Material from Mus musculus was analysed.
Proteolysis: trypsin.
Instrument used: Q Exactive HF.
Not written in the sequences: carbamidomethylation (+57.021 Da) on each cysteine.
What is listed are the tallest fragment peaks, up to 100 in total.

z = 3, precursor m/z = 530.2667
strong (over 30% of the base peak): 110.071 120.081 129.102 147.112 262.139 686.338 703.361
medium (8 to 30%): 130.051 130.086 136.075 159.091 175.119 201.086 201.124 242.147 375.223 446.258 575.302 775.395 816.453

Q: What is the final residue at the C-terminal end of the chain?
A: Lysine [K].

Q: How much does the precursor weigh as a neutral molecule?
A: It is 1587.778 Da, since (m/z − 1.00728) × 3 gives that value.

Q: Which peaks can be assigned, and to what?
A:
| m/z | ion |
|---|---|
| 129.10 | y1-H2O |
| 130.09 | y1-NH3 |
| 147.11 | y1 |
| 159.09 | imm W |
| 201.09 | int. AE |
| 242.15 | int. LQ |
| 262.14 | y2 |
| 375.22 | y3 |
| 446.26 | y4 |
| 575.30 | y5 |
| 686.34 | y6-NH3 |
| 703.36 | y6 |

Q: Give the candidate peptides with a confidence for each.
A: WETAEGVLQEALDK (prob. 99%)

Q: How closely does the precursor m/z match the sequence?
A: The m/z calculates to 530.2666, so the error is +0.1 ppm.